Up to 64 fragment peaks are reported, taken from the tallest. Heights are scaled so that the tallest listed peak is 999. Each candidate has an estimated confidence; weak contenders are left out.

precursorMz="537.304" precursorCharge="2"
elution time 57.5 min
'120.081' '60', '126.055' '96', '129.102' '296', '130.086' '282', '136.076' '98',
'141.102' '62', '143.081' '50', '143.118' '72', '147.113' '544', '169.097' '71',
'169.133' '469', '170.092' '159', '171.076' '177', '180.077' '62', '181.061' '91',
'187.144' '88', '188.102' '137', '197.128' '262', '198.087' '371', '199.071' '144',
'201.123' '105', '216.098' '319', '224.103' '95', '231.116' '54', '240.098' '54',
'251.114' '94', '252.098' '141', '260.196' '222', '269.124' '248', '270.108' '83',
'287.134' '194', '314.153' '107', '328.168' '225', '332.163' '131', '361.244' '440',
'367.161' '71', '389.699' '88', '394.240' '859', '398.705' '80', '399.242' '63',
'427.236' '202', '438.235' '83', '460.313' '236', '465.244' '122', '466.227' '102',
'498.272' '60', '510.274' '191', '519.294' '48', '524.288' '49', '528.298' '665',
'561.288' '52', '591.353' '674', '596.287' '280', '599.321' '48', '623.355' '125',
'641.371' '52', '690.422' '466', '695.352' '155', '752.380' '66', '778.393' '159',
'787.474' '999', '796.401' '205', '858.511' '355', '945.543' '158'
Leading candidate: QSAPVMVTIK (prob. 99%)
Calculated mass: 1072.5951 Da | Bond coverage: 9 of 9 | Source protein: Calsyntenin-1 (LOC113495942, A0A7E5VQW4) | Location: 223-232
Ions assigned:
y1-18	129.102
y1-17	130.086
int AP-28	141.102
y1	147.113
int AP	169.097
int PV-28	169.133
a2	188.102
int PV	197.128
b2-18	198.087
b2-17	199.071
int VT	201.123
b2	216.098
int VM	231.116
y2	260.196
b3-18	269.124
b3-17	270.108
b3	287.134
int MVT-18	314.153
int PVM	328.168
int MVT	332.163
y3	361.244
b4-17	367.161
y7^2+	394.240
int PVMV	427.236
y4	460.313
b5-18	465.244
b5-17	466.227
parent-18^2+	528.298
y5	591.353
b6-18	596.287
int PVMVTI	641.371
y6	690.422
b7-18	695.352
y7	787.474
b8-18	796.401
y8	858.511
y9	945.543

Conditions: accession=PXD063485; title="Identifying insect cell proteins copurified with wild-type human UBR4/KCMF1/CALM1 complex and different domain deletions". The biological source of the sample is Trichoplusia ni. Sample details: strain: High Five cells; material: purified recombinant human UBR4/KCMF1/CALM1 complex with copurified insect proteins; extract: HisTrap affinity and size-exclusion purification. Proteolysis: trypsin. Spectra were acquired by HCD fragmentation; the instrument was Orbitrap Exploris 480.